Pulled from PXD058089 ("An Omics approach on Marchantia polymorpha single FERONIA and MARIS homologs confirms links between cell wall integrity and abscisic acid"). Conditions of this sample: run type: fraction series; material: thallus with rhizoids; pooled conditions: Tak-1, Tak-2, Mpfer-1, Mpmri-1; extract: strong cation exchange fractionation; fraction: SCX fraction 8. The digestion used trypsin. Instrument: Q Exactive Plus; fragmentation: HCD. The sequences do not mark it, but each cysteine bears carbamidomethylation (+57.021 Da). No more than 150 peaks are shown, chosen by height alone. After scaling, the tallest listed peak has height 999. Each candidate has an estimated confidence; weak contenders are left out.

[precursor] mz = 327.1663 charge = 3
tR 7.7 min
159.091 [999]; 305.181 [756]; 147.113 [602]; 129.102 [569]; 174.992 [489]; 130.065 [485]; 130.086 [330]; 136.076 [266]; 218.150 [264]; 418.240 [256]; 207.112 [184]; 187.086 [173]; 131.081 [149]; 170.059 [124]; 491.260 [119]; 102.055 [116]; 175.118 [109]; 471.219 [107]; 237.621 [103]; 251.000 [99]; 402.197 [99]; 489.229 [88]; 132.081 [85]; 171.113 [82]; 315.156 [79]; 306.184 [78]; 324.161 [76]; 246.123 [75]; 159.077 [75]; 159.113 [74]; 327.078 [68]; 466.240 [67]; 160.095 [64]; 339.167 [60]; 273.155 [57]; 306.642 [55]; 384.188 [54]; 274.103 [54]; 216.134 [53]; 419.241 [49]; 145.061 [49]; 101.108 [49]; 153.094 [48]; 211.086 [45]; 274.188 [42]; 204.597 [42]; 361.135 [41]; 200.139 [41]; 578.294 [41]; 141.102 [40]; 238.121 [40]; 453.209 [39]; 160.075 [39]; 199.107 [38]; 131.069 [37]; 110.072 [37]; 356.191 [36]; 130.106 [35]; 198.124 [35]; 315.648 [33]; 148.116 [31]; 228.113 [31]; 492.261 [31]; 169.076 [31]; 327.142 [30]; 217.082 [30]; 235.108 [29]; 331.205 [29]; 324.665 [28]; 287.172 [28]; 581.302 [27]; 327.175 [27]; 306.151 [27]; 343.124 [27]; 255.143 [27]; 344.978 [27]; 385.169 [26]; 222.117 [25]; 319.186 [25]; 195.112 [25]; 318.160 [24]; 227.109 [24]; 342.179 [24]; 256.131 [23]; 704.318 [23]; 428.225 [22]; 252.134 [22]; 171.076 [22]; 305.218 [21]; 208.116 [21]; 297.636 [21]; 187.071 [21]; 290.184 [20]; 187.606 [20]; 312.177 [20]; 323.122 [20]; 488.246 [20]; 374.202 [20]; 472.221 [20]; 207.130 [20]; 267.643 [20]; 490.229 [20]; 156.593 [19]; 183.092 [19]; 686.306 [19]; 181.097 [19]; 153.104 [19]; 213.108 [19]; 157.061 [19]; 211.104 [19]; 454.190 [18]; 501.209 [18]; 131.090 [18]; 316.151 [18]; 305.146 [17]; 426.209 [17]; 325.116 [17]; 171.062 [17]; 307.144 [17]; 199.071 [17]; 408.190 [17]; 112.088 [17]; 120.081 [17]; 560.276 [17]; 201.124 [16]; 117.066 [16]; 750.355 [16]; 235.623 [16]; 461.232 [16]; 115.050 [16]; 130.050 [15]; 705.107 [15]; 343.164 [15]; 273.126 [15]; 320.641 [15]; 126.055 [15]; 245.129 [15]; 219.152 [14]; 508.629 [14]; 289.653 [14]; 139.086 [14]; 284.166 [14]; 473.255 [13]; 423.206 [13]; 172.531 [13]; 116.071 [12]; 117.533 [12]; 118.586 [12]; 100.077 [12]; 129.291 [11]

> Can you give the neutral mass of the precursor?
978.477 Da, found by subtracting 1.00728 from the m/z and multiplying the difference by 3.

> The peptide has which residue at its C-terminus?
Lysine (K)

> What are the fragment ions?
y1 (147.113) | y2 (218.150) | y3 (305.181) | y3++ (153.094) | y4 (491.260) | y5 (578.294) | y5++ (289.653) | b2 (216.134) | b3 (273.155) | b4 (402.197) | b5 (489.229) | y1-H2O (129.102) | y1-NH3 (130.086) | y2-H2O (200.139) | y2-NH3 (201.124) | y3-H2O (287.172) | y4-NH3++ (237.621) | y5-H2O (560.276) | b2-H2O (198.124) | b2-NH3 (199.107) | b3-H2O (255.143) | b3-NH3 (256.131) | b4-H2O (384.188) | b4-NH3 (385.169) | b5-H2O (471.219) | b8-H2O++ (408.190) | a1 (101.108) | a4 (374.202) | a5 (461.232) | SG-CO internal (117.066) | SA-CO internal (131.081) | SG internal (145.061) | SA internal (159.077) | GE internal (187.071) | ES-H2O internal (199.071) | ES internal (217.082) | SGE internal (274.103) | SGES internal (361.135) | Imm-E (102.055) | Imm-W (159.091) | y1 M+1 (148.116) | Imm-W M+1 (160.095) | y2 M+1 (219.152) | y4-NH3++ M+1 (238.121) | y3 M+1 (306.184) | b5-H2O M+1 (472.221) | b5 M+1 (490.229) | y4 M+1 (492.261)

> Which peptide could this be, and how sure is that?
- KSGESWSAK	99%